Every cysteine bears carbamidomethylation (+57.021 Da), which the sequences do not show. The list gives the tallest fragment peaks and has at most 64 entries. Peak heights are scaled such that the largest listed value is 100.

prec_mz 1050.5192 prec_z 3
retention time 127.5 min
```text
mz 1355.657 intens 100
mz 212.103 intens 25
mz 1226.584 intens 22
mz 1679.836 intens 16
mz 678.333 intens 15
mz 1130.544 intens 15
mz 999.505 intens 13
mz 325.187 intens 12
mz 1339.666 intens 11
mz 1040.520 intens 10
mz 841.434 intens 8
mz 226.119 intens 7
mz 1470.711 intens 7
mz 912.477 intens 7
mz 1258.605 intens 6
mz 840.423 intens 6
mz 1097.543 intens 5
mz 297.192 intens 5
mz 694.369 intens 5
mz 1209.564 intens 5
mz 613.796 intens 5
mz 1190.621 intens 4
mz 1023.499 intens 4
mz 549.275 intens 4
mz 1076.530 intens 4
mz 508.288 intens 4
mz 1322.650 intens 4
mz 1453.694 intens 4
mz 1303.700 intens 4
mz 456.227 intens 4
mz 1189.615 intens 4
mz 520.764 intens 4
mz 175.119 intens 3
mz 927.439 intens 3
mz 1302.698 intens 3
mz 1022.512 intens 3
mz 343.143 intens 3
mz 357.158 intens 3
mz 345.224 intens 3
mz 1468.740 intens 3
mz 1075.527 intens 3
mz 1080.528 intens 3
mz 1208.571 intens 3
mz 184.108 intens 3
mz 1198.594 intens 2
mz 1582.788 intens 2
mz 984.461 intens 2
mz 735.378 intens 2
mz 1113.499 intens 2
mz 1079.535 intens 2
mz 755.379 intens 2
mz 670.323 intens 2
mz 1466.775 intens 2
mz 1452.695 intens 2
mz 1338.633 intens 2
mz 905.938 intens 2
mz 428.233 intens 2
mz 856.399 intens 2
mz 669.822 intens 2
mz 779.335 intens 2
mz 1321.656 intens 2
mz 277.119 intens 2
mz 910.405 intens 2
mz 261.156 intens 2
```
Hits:
1) IAATME(-18.01)NAQKGEIMPNIPQMSAFWYAVR	0.45
2) IAAT(-18.01)MENAQKGEIMPNIPQMSAFWYAVR	0.30
Observed mass: 3148.536 Da
Matched peaks for the first candidate:
```text
mz 1355.657 intens 100 (y11)
mz 212.103 intens 25 (int PN)
mz 1226.584 intens 22 (b12)
mz 1679.836 intens 16 (y14)
mz 678.333 intens 15 (y11++)
mz 1130.544 intens 15 (y9)
mz 999.505 intens 13 (y8)
mz 325.187 intens 12 (int PNI)
mz 1339.666 intens 11 (b13)
mz 1040.520 intens 10 (b10)
mz 841.434 intens 8 (y6)
mz 226.119 intens 7 (int PQ)
mz 1470.711 intens 7 (b14)
mz 912.477 intens 7 (y7)
mz 1258.605 intens 6 (y10)
mz 840.423 intens 6 (y14++)
mz 1097.543 intens 5 (b11)
mz 297.192 intens 5 (n/a)
mz 694.369 intens 5 (y5)
mz 1209.564 intens 5 (b12-NH3)
mz 613.796 intens 5 (b12++)
mz 1190.621 intens 4 (n/a)
mz 1023.499 intens 4 (b10-NH3)
mz 549.275 intens 4 (b11++)
mz 1076.530 intens 4 (n/a)
mz 508.288 intens 4 (y4)
mz 1322.650 intens 4 (b13-NH3)
mz 1453.694 intens 4 (b14-NH3)
mz 1303.700 intens 4 (n/a)
mz 456.227 intens 4 (int IMPN)
mz 1189.615 intens 4 (n/a)
mz 520.764 intens 4 (b10++)
mz 175.119 intens 3 (y1)
mz 927.439 intens 3 (n/a)
mz 1302.698 intens 3 (n/a)
mz 1022.512 intens 3 (b10-H2O)
mz 343.143 intens 3 (int MPN)
mz 357.158 intens 3 (int PQM)
mz 345.224 intens 3 (y3)
mz 1468.740 intens 3 (y12)
mz 1075.527 intens 3 (n/a)
mz 1080.528 intens 3 (n/a)
mz 1208.571 intens 3 (b12-H2O)
mz 184.108 intens 3 (int PN-CO)
mz 1198.594 intens 2 (a12)
mz 1582.788 intens 2 (y13)
mz 984.461 intens 2 (n/a)
mz 735.378 intens 2 (n/a)
mz 1113.499 intens 2 (n/a)
mz 1079.535 intens 2 (b11-H2O)
mz 755.379 intens 2 (n/a)
mz 670.323 intens 2 (y11-NH3++ isotope)
mz 1466.775 intens 2 (n/a)
mz 1452.695 intens 2 (b14-H2O)
mz 1338.633 intens 2 (y11-NH3)
mz 905.938 intens 2 (y15++)
mz 428.233 intens 2 (n/a)
mz 856.399 intens 2 (n/a)
mz 669.822 intens 2 (y11-NH3++)
mz 779.335 intens 2 (n/a)
mz 1321.656 intens 2 (n/a)
mz 277.119 intens 2 (n/a)
mz 910.405 intens 2 (n/a)
mz 261.156 intens 2 (n/a)
```

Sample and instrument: The sample was taken from Homo sapiens. Sample conditions: material: recombinant DNMT3A1 (1-427) in complex with H3Kc36me2 nucleosomes; treatment: EDC/sulfo-NHS cross-linking; extract: gel bands above DNMT3A1 1-427, tryptic digest. Digest: trypsin. Mass spectrometer used: Orbitrap Fusion Lumos.